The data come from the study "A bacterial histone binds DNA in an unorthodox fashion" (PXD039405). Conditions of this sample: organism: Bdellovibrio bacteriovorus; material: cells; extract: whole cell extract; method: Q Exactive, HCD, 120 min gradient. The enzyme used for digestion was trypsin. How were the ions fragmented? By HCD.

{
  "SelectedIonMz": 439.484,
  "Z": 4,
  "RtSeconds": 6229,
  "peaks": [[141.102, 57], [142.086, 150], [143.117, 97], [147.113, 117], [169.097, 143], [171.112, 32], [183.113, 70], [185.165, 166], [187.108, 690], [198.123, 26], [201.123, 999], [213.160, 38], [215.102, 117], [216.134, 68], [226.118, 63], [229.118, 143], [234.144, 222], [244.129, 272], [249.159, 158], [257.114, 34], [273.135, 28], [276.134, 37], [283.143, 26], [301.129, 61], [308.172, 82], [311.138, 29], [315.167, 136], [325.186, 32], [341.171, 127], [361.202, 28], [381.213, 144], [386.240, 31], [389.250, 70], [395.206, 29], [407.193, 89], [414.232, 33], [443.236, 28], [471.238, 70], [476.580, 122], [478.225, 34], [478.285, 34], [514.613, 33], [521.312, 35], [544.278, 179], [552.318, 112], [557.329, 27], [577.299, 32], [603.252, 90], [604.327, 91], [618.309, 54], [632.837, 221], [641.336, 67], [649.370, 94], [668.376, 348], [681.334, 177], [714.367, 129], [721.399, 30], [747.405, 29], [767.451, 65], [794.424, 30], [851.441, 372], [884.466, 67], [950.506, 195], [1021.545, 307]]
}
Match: VDLYGK[Carboxymethyl]AVGLHYFSK
Probability correct: 75%
Not ruled out: other 25%
Neutral mass: 1753.907 Da
Peak labels: 147.11 [y1 +K], 234.14 [y2 +S], 381.21 [y3 +F], 544.28 [y4 +Y], 681.33 [y5 +H], 341.17 [y5++], 794.42 [y6 +L], 851.44 [y7 +G], 950.51 [y8 +V], 1021.55 [y9 +A], 604.33 [y10++ +K[Carboxymethyl]], 632.84 [y11++ +G], 714.37 [y12++ +Y], 476.58 [y12+++], 215.10 [b2 +VD], 216.13 [y2-H2O], 187.11 [a2], 143.12 [internal-AV-CO], 171.11 [internal-AV], 201.12 [internal-DL-CO], 229.12 [internal-DL], 244.13 [internal-GK[Carboxymethyl]], 273.14 [internal-HY-CO], 283.14 [internal-YF-CO], 301.13 [internal-HY], 308.17 [internal-GLH], 311.14 [internal-YF], 315.17 [internal-GK[Carboxymethyl]A], 407.19 [internal-YGK[Carboxymethyl]], 414.23 [internal-GK[Carboxymethyl]AV], 471.24 [internal-GLHY]